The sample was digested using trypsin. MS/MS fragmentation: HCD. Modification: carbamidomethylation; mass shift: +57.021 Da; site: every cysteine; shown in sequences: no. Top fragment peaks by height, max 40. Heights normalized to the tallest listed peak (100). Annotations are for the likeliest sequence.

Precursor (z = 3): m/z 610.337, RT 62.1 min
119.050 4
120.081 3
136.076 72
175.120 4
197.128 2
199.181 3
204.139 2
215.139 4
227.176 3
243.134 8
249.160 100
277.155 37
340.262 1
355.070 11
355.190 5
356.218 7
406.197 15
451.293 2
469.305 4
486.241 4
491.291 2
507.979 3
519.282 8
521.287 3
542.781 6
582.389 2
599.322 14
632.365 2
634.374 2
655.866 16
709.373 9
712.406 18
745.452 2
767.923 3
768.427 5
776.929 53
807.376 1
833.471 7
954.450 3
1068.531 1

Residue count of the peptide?
Its length is 14 residues.

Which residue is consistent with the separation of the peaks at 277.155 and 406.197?
Gap: 129.042 | Match: glutamate (E) | Residue mass: 129.043

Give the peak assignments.
249.160: a2; 136.076: imm Y; 776.929: y12^2+; 277.155: b2; 712.406: y11^2+; 655.866: y10^2+; 406.197: b3; 599.322: y9^2+; 709.373: y5; 243.134: internal-LE; 519.282: b4; 833.471: y13^2+; 356.218: internal-LEL; 542.781: y8^2+; 768.427: y12-H2O^2+ iso1; 355.190: y5^2+; 486.241: y7^2+; 215.139: internal-LE-CO; 175.120: y1; 469.305: internal-LELI; 120.081: imm F; 767.923: y12-H2O^2+; 199.181: internal-LI-CO; 227.176: internal-LI; 954.450: y7-NH3; 632.365: b5; 745.452: b6; 491.291: a4; 807.376: y6-NH3; 340.262: internal-LIL

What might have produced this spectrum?
1. YLELILLFDQSRYR, near certain

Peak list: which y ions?
y1, y5, y7, y8, y9, y10, y11, y12 and y13.

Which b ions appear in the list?
b2, b3, b4, b5 and b6.

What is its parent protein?
Disintegrin and metalloproteinase domain-containing protein 30 (ADAM30, Q9UKF2), residues 204 to 217.

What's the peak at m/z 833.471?
Assignment for m/z 833.471: y13^2+, i.e. the last 13 residues (LELILLFDQSRYR), charge 2+.